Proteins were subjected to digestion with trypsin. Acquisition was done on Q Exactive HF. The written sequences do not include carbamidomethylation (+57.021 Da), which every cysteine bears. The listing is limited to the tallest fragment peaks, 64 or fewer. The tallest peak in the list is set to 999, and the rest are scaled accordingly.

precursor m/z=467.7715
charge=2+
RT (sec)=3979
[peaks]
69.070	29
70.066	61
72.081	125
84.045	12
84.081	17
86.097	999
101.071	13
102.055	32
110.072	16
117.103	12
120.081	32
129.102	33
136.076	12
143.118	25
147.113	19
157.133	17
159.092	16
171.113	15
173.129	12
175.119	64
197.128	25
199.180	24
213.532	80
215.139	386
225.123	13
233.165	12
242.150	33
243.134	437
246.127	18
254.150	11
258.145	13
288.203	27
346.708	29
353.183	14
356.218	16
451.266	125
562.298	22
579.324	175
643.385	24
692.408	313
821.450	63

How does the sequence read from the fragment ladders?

Neutral mass 933.528 Da (precursor m/z 467.7715, 2+).

The y series goes from the C-terminus, and its starting value is water plus a proton (19.018):
y1 175.119: +156.101 = R
y2 288.203: +113.084 = L/I
y3 451.266: +163.063 = Y
y4 579.324: +128.058 = Q
y5 692.408: +113.084 = L/I
y6 821.450: +129.042 = E
The last y ion falls 113.09 short of MH+, which corresponds to L/I

Here is the b series, read from the N-terminus and starting from a proton (1.007):
b2 243.134: +242.127 = a gap (could be E + L/I, or K + N, in either order)
b3 356.218: +113.084 = L/I

The matching peptide is IEIQYLR; 933.528 Da is its calculated mass. The ladders do not distinguish L from I.

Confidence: near certain, 99%
Peak labels: 84.045 -> immonium E-H2O; 86.097 -> immonium L/I; 101.071 -> immonium Q; 102.055 -> immonium E; 136.076 -> immonium Y; 175.119 -> y1; 215.139 -> a2; 225.123 -> b2-H2O; 242.150 -> IQ internal; 243.134 -> b2; 288.203 -> y2; 346.708 -> y5^2; 356.218 -> b3; 451.266 -> y3; 562.298 -> y4-NH3; 579.324 -> y4; 692.408 -> y5; 821.450 -> y6